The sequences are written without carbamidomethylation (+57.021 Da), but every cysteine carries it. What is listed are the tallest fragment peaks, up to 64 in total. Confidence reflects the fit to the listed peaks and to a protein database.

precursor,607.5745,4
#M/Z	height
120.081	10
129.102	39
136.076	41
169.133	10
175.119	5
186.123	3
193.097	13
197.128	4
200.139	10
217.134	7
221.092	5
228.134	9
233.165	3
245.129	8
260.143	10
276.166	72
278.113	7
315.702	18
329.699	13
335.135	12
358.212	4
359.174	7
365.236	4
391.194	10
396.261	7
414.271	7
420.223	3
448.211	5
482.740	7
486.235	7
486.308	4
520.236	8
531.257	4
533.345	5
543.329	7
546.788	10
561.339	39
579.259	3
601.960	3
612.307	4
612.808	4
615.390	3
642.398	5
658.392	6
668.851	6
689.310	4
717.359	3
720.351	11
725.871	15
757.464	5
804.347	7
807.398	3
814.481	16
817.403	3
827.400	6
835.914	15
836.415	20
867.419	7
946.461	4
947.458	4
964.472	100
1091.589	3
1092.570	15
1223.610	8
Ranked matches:
- ATKLFPVGYNLMKPFLSEDTR (confidence 0.99)
Elemental formula: C112H175N27O31S; Theoretical neutral mass: 2426.2668 Da; Precursor error: +0.9 ppm
Peak labels: imm(F) at 120.081 | imm(Y) at 136.076 | int(PV-CO) at 169.133 | y_1 at 175.119 | int(GY-CO) at 193.097 | int(PV) at 197.128 | int(NL-CO) at 200.139 | int(FP-CO) at 217.134 | int(GY) at 221.092 | int(NL) at 228.134 | int(FP) at 245.129 | int(MK) at 260.143 | y_2 at 276.166 | int(YN) at 278.113 | b_6 2+ at 329.699 | int(GYN) at 335.135 | int(LFP) at 358.212 | int(NLM) at 359.174 | y_3 at 391.194 | b_4-H2O at 396.261 | b_4 at 414.271 | y_8 2+ at 482.740 | int(KLFP) at 486.308 | y_4 at 520.236 | int(PVGYN) at 531.257 | a_5 at 533.345 | b_5-H2O at 543.329 | y_9 2+ at 546.788 | b_5 at 561.339 | y_10 2+ at 612.307 | y_10 2+ M+1 at 612.808 | b_6 at 658.392 | y_11 2+ at 668.851 | int(PFLSED) at 689.310 | y_12-NH3 2+ at 717.359 | y_6 at 720.351 | y_12 2+ at 725.871 | b_7 at 757.464 | y_13 2+ at 807.398 | b_8 at 814.481 | y_14-NH3 2+ at 827.400 | y_14 2+ at 835.914 | y_14 2+ M+1 at 836.415 | y_7 at 867.419 | y_8-H2O at 946.461 | y_8-H2O M+1 at 947.458 | y_8 at 964.472 | b_10 at 1091.589 | y_9 at 1092.570 | y_10 at 1223.610

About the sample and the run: The material is from Homo sapiens. Digestion of the proteins employed trypsin. For these spectra the fragmentation method was HCD.